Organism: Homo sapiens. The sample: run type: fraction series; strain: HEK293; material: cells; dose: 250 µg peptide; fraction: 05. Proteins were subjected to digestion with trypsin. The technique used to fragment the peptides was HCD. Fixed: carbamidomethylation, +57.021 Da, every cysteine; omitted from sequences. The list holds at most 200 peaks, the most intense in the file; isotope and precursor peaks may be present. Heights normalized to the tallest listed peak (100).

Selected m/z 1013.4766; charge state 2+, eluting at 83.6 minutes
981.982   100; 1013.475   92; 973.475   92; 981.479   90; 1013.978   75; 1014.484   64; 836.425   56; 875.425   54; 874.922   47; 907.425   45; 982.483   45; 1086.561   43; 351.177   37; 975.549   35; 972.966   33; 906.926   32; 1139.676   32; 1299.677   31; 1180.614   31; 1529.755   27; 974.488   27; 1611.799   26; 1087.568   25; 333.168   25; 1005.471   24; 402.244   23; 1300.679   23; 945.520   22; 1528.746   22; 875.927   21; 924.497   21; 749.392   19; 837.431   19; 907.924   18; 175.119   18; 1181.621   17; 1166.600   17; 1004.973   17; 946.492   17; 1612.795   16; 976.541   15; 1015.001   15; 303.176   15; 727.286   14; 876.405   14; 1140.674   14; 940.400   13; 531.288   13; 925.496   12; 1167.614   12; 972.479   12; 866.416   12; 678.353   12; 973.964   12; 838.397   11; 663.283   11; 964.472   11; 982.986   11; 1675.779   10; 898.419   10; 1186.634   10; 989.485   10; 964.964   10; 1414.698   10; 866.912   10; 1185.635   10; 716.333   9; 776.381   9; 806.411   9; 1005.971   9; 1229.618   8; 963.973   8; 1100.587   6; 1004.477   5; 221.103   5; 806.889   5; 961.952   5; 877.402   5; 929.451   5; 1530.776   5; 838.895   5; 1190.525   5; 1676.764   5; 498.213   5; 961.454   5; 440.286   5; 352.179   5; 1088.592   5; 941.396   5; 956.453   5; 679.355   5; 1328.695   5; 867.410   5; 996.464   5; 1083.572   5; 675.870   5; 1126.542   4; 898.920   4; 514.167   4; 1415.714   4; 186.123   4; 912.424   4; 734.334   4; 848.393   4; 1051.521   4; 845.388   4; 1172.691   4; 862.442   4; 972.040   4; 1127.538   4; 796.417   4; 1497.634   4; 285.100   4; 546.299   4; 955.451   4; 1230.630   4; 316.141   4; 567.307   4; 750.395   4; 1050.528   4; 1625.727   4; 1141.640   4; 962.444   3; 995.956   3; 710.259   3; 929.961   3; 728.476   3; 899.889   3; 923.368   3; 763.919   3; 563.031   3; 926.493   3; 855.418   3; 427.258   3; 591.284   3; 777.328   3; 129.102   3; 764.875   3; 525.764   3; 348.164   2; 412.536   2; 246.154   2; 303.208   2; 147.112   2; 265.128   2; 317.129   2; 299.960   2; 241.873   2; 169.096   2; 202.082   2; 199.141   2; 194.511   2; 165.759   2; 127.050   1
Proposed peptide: NVHM(+15.99)NDNVLHSAFEVGAR
Probability: 99%
Theoretical neutral mass: 2024.9487 Da
Explained intensity: 67%
Matched peaks: precursor-CH4SO++ M+1 981.98, precursor++ 1013.48, y9+ 973.48, precursor-CH4SO++ 981.48, precursor++ M+1 1013.98, precursor++ M+2 1014.48, y8+ 836.43, y16-CH4SO++ M+1 875.43, y16-CH4SO++ 874.92, y16++ M+1 907.43, precursor-CH4SO++ M+2 982.48, y10+ 1086.56, b3+ 351.18, y16++ 906.93, y12+ 1299.68, y14+ M+1 1529.76, y10+ M+1 1087.57, b3-H2O+ 333.17, precursor-NH3++ M+1 1005.47, y4+ 402.24, y12+ M+1 1300.68, y14+ 1528.75, y16-CH4SO++ M+2 875.93, y7+ 749.39, y8+ M+1 837.43, y16++ M+2 907.92, y1+ 175.12, precursor-NH3++ 1004.97, y3+ 303.18, b6+ 727.29, b8+ 940.40, y5+ 531.29, y6+ 678.35, y15++ 838.40, b6-CH4SO+ 663.28, precursor-CH4SO++ M+3 982.99, y15+ 1675.78, y16-NH3++ 898.42, y11+ M+1 1186.63, y13+ 1414.70, y11+ 1185.64, precursor-NH3++ M+2 1005.97, precursor-H2O++ 1004.48, y15++ M+1 838.90, b10+ 1190.53, b4+ 498.21, b3+ M+1 352.18, b8+ M+1 941.40, y17++ 956.45, y6+ M+1 679.36, b10-CH4SO+ 1126.54, y16-NH3++ M+1 898.92, internal HM(+15.99)ND 514.17, y13+ M+1 1415.71, a2+ 186.12, b10-CH4SO+ M+1 1127.54, internal HM(+15.99) 285.10, y7+ M+1 750.40, b6-NH3+ 710.26, b8-NH3+ 923.37, b7-CH4SO+ 777.33, y14++ 764.88, y2+ 246.15